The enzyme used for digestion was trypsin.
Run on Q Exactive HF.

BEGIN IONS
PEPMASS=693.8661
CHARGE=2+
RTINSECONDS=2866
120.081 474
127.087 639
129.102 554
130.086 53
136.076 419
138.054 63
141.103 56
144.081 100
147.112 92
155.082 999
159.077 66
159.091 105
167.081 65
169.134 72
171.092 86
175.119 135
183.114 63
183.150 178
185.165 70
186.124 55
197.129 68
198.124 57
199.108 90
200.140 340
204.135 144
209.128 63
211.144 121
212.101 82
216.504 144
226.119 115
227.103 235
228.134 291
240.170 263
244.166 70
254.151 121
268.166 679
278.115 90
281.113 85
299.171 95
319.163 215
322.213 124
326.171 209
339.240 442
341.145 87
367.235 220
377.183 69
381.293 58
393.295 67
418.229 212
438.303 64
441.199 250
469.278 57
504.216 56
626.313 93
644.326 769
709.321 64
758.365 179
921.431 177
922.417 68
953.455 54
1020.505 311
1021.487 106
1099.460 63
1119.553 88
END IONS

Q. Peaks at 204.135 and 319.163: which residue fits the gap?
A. The residue mass of aspartate (D) is 115.027, which matches the gap of 115.028.

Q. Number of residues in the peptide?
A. Length: 13 residues.

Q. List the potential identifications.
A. GPLVVYNPEVDGK
Chance of being right: 0.99
Other contenders: -

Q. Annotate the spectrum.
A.
  147.11 y1
  204.14 y2
  319.16 y3
  418.23 y4
  644.33 y6
  758.37 y7
  921.43 y8
  1020.51 y9
  1119.55 y10
  155.08 b2
  268.17 b3
  367.24 b4
  129.10 y1-18
  130.09 y1-17
  186.12 y2-18
  626.31 y6-18
  127.09 a2
  240.17 a3
  339.24 a4
  183.15 int(PL-28)
  199.11 int(PE-28)
  211.14 int(PL)
  212.10 int(NP)
  227.10 int(PE)
  278.12 int(YN)
  326.17 int(PEV)
  341.15 int(NPE)
  377.18 int(VYN)
  441.20 int(PEVD)
  136.08 imm Y

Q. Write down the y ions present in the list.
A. y1, y2, y3, y4, y6, y7, y8, y9 and y10.